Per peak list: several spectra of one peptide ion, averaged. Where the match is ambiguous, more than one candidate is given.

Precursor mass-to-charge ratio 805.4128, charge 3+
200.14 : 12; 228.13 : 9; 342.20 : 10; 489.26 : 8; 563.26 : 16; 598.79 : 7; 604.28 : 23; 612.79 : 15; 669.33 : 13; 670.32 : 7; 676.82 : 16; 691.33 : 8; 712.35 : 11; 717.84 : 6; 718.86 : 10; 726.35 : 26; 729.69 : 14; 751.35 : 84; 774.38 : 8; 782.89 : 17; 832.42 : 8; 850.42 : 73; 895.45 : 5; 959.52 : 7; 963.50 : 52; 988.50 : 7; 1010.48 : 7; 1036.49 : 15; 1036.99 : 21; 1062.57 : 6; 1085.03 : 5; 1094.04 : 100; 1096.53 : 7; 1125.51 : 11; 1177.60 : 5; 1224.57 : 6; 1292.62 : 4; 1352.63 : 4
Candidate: NLPDVHLGLYDDVLVFDNVEK (confidence 99%)
Formula: C110H168N26O35; Monoisotopic mass: 2413.2165 Da; Intensity explained: 77%; Cleavages seen: 10 of 20; Residues the ladder does not order: N1-L2, P3-L9, N18-K21
Peaks accounted for:
200.14: a2
228.13: b2
489.26: y4
604.28: y5
676.82: b12²⁺
717.84: b13-NH3²⁺
726.35: b13²⁺
729.69: y19³⁺
751.35: y6
774.38: b14-NH3²⁺
782.89: b14²⁺
832.42: b15²⁺
850.42: y7
959.52: b9
963.50: y8
1036.99: y18-NH3²⁺
1062.57: y9
1085.03: y19-H2O²⁺
1094.04: y19²⁺
1177.60: y10
1292.62: y11
1352.63: b12

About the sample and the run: The specimen is from Zea mays. Fragmentation = CID.